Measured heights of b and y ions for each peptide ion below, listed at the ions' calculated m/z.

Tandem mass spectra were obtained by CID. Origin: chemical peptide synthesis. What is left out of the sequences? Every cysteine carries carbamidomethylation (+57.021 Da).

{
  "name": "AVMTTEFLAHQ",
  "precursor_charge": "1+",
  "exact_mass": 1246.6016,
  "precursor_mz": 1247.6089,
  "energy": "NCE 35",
  "x": [1176.5718,1101.5398,1077.5034,964.4808,946.4629,893.4437,845.4152,780.3597,744.3675,633.2913,615.3250,504.2487,468.2565,403.2010,355.1725],
  "height": [1,100,8,26,27,11,7,6,10,4,13,1,4,1,1],
  "ion": ["y10","b10","y9","b9","y8","b8","y7","b7","y6","b6","y5","b5","y4","b4","y3"]
}

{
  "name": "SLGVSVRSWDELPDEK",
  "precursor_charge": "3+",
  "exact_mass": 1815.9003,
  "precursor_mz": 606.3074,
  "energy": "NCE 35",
  "x": [1329.6797,1216.5957,1118.5000,1087.5531,1031.4680,972.5261,865.4414,845.3887,835.9047,808.8994,786.4468,780.3887,771.3834,730.8544,713.8699,699.4148,687.3384,665.3435,637.8042,559.7537,544.2802,543.3137,516.2377,488.2351,486.7667,444.2453,423.1980,393.7271,391.1823,357.2133,350.2110,301.1632,276.1554,258.1448,201.1234],
  "height": [1,1,1,1,1,1,1,3,7,100,7,6,4,37,1,3,7,2,2,1,4,1,2,4,2,1,1,1,1,4,1,1,2,3,5],
  "ion": ["b12","b11","y9","b10","y8","b9","y15 2+","y7","b15 2+","y14 2+","b8","y13 2+","b14 2+","y12 2+","b13 2+","b7","y11 2+","b12 2+","y10 2+","y9 2+","b10 2+","b6","y8 2+","y4","b9 2+","b5","y7 2+","b8 2+","y3","b4","b7 2+","y5 2+","y2","b3","b2"]
}

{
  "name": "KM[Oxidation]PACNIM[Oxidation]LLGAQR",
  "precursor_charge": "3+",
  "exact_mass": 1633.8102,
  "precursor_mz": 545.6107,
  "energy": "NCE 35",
  "x": [1204.5887,1091.5046,1031.5667,978.4205,917.5237,831.3851,804.4396,753.8649,730.8566,718.3011,680.3472,666.8273,657.4042,631.8209,631.3087,602.7980,596.3022,544.3202,516.2869,489.7139,459.2655,444.2275,431.2361,416.1962,402.7234,374.2146,373.1904,359.6542,329.2057,303.1775,276.1376,272.6637,222.6174,216.1217,187.0988,175.1190],
  "height": [1,1,1,4,1,10,35,5,8,12,22,8,28,15,15,60,6,1,4,33,11,5,100,27,31,11,1,5,3,4,5,1,1,1,1,3],
  "ion": ["b10","b9","y9","b8","y8","b7","y7","y13 2+","b13 2+","b6","y12 2+","b12 2+","y6","y11 2+","b11 2+","b10 2+","y10 2+","y5","y9 2+","b8 2+","y8 2+","b4","y4","b7 2+","y7 2+","y3","b3","b6 2+","y6 2+","y2","b2","y5 2+","b4 2+","y4 2+","b3 2+","y1"]
}

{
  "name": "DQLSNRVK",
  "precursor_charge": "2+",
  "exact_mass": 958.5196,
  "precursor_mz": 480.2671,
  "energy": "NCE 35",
  "x": [844.4999,813.4213,716.4413,714.3529,603.3573,558.2518,516.3253,444.2089,407.2143,402.2823,358.7243,357.6801,357.1768,302.1823,246.1812,244.0928,147.1128],
  "height": [3,45,73,15,100,33,27,58,35,57,43,28,28,9,14,62,26],
  "ion": ["y7","b7","y6","b6","y5","b5","y4","b4","b7 2+","y3","y6 2+","b6 2+","b3","y5 2+","y2","b2","y1"]
}

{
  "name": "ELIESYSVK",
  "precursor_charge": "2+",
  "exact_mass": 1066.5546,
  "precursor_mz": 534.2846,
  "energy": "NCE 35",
  "x": [938.5193,921.4564,825.4352,822.3880,735.3560,712.3512,583.3086,572.2926,496.2766,485.2606,469.7633,413.2213,356.6792,356.2180,333.2133,292.1579,246.1812,243.1339,147.1128],
  "height": [1,1,28,1,1,100,87,1,24,2,1,50,4,4,22,1,3,26,1],
  "ion": ["y8","b8","y7","b7","b6","y6","y5","b5","y4","b4","y8 2+","y7 2+","y6 2+","b3","y3","y5 2+","y2","b2","y1"]
}

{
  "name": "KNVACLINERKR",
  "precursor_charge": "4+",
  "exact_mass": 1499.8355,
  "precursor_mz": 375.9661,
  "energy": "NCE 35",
  "x": [799.4495,702.4006,686.3654,629.8561,599.8217,580.3218,573.2814,544.8033,521.7711,464.7880,459.3150,458.2541,457.2498,420.2398,413.2507,408.2459,400.2284,400.2169,387.2170,363.5380,351.7039,343.6863,342.2136,310.1944,303.2139,294.6824,287.1443,243.1452,234.8050,230.1611,207.1290,175.1190,171.6104,153.7765],
  "height": [1,1,3,1,1,4,17,48,1,69,1,4,2,1,17,100,1,1,3,19,19,5,14,7,1,1,11,1,1,3,3,2,1,1],
  "ion": ["b7","y5","b6","y10 2+","b10 2+","y9 2+","b5","y8 2+","b9 2+","y7 2+","y3","y11 3+","b8 2+","y10 3+","b4","y6 2+","b7 2+","b10 3+","y9 3+","y8 3+","y5 2+","b6 2+","b3","y7 3+","y2","y4 2+","b5 2+","b2","y5 3+","y3 2+","b4 2+","y1","b3 2+","y3 3+"]
}

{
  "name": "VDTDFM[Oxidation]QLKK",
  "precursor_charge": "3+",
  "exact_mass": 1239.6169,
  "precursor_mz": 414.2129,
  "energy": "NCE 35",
  "x": [966.4237,925.4811,810.4542,725.2811,663.3858,578.2457,571.2816,547.7630,516.3504,513.7681,463.2442,431.1772,405.7307,388.2918,332.1965,316.1503,275.2078,258.6788,215.1026,147.1128],
  "height": [1,1,1,1,1,1,86,1,1,100,5,2,15,1,1,1,1,1,12,1],
  "ion": ["b8","y7","y6","b6","y5","b5","y9 2+","b9 2+","y4","y8 2+","y7 2+","b4","y6 2+","y3","y5 2+","b3","y2","y4 2+","b2","y1"]
}